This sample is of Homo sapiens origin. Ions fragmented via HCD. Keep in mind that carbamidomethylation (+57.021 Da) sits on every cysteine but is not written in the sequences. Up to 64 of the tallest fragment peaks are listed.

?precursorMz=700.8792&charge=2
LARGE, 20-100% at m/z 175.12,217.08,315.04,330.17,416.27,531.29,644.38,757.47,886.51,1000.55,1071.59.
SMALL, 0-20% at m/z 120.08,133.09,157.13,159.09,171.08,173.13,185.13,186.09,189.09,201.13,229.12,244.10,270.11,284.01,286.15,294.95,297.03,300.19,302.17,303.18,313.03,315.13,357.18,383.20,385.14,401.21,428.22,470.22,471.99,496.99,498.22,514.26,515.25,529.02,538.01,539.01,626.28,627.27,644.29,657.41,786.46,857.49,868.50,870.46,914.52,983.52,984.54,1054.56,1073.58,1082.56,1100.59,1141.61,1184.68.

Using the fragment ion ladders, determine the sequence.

For the precursor at m/z 700.8792 in charge state 2+, the neutral mass is 1399.744 Da.

Take water plus a proton (19.018) as the start and read the y series from the C-terminus:
y1 175.12: +156.10 = R
y2 303.18: +128.06 = Q
y3 416.27: +113.09 = L/I
y4 531.29: +115.02 = D
y5 644.38: +113.09 = L/I
y6 757.47: +113.09 = L/I
y7 886.51: +129.04 = E
y8 1000.55: +114.04 = N
y9 1071.59: +71.04 = A
y10 1184.68: +113.09 = L/I
What is left from the last y ion to MH+: 216.07 = a gap that fits D + T, or E + S (order open)

b fragments, read from the N-terminus, starting with one proton (1.007):
b2 217.08: +216.07 = a gap that fits D + T, or E + S (order open)
b3 330.17: +113.09 = L/I
b4 401.21: +71.04 = A
b5 515.25: +114.04 = N
b6 644.29: +129.04 = E
b8 870.46: +226.17 = a gap consistent with L/I + L/I

Sequence with mass gaps: [216.07]LANELLDLQR. Any L could be I.

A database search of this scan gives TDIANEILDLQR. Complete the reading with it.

TD weighs 216.075, for the gap of 216.07.
Whole peptide: calculated 1399.731 Da, measured 1399.744.

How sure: 99%
Fragment assignments: y8+ (1000.55), y9+ (1071.59), y6+ (757.47), y5+ (644.38), b3+ (330.17), y7+ (886.51), y3+ (416.27), b2+ (217.08), y4+ (531.29), y1+ (175.12), internal DI-CO (201.13), b5-NH3+ (498.22), b4+ (401.21), b6-NH3+ (627.27), y2+ (303.18), y10+ (1184.68), y9-NH3+ (1054.56), internal NE (244.10), b6+ (644.29), y8-NH3+ (983.52), b4-H2O+ (383.20), y7-H2O+ (868.50), internal IANE (428.22), a2+ (189.09), internal ANE (315.13), internal IA (185.13), internal NEI (357.18), a3+ (302.17), b6-H2O+ (626.28), internal IA-CO (157.13), y2-NH3+ (286.15), b5+ (515.25), internal DI (229.12), b8+ (870.46), internal AN (186.09), y4-NH3+ (514.26)